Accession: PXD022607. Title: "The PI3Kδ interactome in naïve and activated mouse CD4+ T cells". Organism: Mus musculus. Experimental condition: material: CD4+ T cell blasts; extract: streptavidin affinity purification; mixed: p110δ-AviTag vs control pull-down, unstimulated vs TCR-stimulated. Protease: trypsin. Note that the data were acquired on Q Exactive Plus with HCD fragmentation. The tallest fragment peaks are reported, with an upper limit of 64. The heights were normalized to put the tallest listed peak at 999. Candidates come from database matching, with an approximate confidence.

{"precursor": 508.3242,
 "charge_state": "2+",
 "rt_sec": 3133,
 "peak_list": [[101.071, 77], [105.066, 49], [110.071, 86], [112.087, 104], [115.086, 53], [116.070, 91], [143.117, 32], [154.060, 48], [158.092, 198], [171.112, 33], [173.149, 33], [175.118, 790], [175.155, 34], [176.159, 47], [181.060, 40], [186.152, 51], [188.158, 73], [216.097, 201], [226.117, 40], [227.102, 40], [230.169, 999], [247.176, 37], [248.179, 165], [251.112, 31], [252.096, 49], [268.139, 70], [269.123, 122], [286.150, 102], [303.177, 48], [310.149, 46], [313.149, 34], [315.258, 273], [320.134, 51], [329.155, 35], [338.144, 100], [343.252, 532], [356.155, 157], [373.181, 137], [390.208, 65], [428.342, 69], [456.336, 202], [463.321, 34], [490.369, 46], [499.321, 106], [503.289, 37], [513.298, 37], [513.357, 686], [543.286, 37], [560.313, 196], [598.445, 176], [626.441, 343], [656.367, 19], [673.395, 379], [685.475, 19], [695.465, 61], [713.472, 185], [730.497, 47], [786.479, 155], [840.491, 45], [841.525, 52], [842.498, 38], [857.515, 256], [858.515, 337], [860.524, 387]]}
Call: (tmt)-LIGISQR (75%); else (tmt)-LLGLSQR (25%)
Precursor neutral mass: 1014.634 Da
Marked peaks for the first candidate: 101.071 [imm Q]; 112.087 [imm R-NH3]; 143.117 [int IG-CO]; 158.092 [y1-NH3]; 171.112 [int IG]; 175.118 [y1]; 216.097 [int SQ]; 230.169 [cleaved tag]; 286.150 [y2-NH3]; 303.177 [y2]; 315.258 [a1]; 343.252 [b1]; 373.181 [y3-NH3]; 390.208 [y3]; 428.342 [a2]; 456.336 [b2]; 499.321 [p-H2O 2+]; 503.289 [y4]; 513.357 [b3]; 543.286 [y5-NH3]; 560.313 [y5]; 598.445 [a4]; 626.441 [b4]; 656.367 [y6-NH3]; 673.395 [y6]; 685.475 [a5]; 695.465 [b5-H2O]; 713.472 [b5]; 841.525 [b6]